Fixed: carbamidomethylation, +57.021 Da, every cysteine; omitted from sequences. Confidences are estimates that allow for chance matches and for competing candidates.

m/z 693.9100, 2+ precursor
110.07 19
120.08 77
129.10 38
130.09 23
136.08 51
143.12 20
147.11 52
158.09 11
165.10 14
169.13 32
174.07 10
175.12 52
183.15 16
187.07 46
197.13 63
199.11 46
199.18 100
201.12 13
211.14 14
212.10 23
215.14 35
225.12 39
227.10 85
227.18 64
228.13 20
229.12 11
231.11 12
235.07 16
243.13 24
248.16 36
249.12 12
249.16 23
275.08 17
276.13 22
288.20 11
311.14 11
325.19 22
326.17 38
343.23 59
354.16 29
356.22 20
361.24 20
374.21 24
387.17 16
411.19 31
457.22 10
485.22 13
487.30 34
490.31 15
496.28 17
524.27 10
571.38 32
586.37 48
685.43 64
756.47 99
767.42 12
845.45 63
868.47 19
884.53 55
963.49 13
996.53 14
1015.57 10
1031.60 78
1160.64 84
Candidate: ILEFQAVVLAAGR (about even) / LLEFQAVVLAAGR (about even)
Observed mass: 1385.805 Da
Fragment assignments for the leading candidate: [(199.18, "a(2)"), (756.47, "y(8)"), (1160.64, "y(11)"), (1031.60, "y(10)"), (120.08, "imm(F)"), (227.18, "b(2)"), (685.43, "y(7)"), (884.53, "y(9)"), (175.12, "y(1)"), (586.37, "y(6)"), (487.30, "y(5)"), (374.21, "y(4)"), (356.22, "b(3)"), (158.09, "y(1)-NH3")]

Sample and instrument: The study covers Spodoptera frugiperda and Trichoplusia ni. Proteins were digested with trypsin. Multiply charged fragments may be listed at their singly charged m/z, since the data were charge-deconvoluted.